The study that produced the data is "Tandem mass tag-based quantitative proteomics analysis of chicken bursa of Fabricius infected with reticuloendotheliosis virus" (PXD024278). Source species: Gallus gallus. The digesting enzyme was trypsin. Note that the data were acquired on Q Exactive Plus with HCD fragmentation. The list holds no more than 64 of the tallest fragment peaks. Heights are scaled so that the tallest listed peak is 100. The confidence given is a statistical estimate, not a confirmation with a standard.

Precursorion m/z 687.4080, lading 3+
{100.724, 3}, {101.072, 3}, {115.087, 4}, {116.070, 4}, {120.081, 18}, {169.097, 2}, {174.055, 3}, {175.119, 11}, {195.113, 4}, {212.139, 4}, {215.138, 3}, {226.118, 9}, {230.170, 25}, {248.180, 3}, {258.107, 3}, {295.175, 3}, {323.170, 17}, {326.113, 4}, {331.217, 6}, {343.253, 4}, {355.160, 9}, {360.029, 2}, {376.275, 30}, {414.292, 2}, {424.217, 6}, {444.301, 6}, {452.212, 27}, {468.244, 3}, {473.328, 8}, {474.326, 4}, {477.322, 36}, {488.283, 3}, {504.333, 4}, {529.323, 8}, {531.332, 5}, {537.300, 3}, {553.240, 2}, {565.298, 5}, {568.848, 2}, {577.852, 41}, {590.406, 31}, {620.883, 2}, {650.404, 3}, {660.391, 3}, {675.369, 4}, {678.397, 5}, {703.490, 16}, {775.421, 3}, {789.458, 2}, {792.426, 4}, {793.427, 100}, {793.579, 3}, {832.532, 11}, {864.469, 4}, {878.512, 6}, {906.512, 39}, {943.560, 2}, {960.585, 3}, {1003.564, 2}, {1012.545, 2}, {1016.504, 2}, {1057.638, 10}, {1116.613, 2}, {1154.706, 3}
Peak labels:
| m/z | ion |
|---|---|
| 376.275 | y1 +K[+229.1629] |
| 477.322 | y2 +T |
| 590.406 | y3 +L |
| 703.490 | y4 +I |
| 832.532 | y5 +E |
| 960.585 | y6 +Q |
| 1057.638 | y7 +P |
| 529.323 | y7++ |
| 1154.706 | y8 +P |
| 577.852 | y8++ |
| 331.217 | b1 +[+229.1629]-T |
| 444.301 | b2 +I |
| 531.332 | b3 +S |
| 678.397 | b4 +F |
| 793.427 | b5 +D |
| 906.512 | b6 +I |
| 1003.564 | b7 +P |
| 943.560 | y6-NH3 |
| 568.848 | y8-H2O++ |
| 660.391 | b4-H2O |
| 775.421 | b5-H2O |
| 650.404 | a4 |
| 878.512 | a6 |
| 195.113 | internal PP |
| 215.138 | internal LT |
| 226.118 | internal PQ |
| 258.107 | internal QE |
| 323.170 | internal PPQ |
| 355.160 | internal PQE |
| 452.212 | internal PPQE |
| 468.244 | internal PQEI |
| 565.298 | internal PPQEI |
| 101.072 | immonium Q |
| 120.081 | immonium F |
| 230.170 | cleaved tag |
Leading candidate: [+229.1629]-TISFDIPPQEILTK[+229.1629], confident
Mods: a TMT 6/10/11-plex tag on the N-terminus and a TMT 6/10/11-plex tag on K14
Calculated monoisotopic mass: 2059.1971 Da
Matched intensity: 83%
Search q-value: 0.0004
Species: Gallus gallus
Residues whose order the peaks leave open: none